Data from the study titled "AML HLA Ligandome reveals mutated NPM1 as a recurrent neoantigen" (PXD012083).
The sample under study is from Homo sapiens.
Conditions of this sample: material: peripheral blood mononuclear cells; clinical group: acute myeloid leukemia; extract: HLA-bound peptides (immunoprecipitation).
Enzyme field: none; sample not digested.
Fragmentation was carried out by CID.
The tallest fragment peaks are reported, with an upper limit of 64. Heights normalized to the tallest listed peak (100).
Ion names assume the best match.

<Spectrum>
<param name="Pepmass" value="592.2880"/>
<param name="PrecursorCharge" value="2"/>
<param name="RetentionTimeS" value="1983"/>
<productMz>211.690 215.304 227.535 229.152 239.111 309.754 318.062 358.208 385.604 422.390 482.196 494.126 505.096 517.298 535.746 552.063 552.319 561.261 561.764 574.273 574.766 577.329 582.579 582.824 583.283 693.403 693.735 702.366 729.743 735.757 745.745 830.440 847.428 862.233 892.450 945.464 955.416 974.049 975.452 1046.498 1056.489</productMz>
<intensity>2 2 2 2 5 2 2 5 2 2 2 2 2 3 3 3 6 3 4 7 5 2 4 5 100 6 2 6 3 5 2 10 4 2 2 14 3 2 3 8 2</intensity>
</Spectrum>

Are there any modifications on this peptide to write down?
No modification to report.

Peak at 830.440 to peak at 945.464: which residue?
The gap is 115.024, which matches aspartate (D), residue mass 115.027.

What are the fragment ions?
229.152 y2 +PL | 702.366 y6 | 830.440 y8 +GA | 945.464 y9 +D | 1046.498 y10 +T | 239.111 b2 +HT | 482.196 b5 +DGA | 955.416 b9 | 583.283 precursor-H2O 2+

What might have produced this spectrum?
HTDGASERTPL
Probability: 99%

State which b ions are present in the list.
b2, b5 and b9.

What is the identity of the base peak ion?
The ion precursor-H2O 2+ accounts for m/z 583.283: the whole peptide after loss of water.